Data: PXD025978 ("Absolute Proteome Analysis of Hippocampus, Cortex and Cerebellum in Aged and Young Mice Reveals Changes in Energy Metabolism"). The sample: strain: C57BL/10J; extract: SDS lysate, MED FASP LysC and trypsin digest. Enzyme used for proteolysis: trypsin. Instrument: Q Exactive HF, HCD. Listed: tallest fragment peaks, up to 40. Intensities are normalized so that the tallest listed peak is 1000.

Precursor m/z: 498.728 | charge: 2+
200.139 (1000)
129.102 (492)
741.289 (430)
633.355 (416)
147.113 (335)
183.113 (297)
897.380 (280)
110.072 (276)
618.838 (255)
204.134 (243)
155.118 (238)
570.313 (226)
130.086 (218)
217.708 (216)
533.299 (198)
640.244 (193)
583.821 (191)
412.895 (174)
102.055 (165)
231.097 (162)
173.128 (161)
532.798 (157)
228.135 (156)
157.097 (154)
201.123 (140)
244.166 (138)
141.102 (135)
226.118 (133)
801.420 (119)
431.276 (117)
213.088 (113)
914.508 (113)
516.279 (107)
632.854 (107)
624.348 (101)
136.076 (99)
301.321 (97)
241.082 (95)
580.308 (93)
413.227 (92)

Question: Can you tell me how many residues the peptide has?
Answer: Number of residues: 10.

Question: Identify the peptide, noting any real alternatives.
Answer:
* VGVTGSMCDK (confident, 99%)

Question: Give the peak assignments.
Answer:
- 147.11: y1
- 640.24: y6
- 741.29: y7
- 897.38: y9
- 157.10: b2
- 130.09: y1-17
- 129.10: a2

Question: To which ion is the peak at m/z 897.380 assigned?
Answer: At m/z 897.380 the ion is y9, which denotes the last 9 residues (GVTGSMCDK), charge 1+.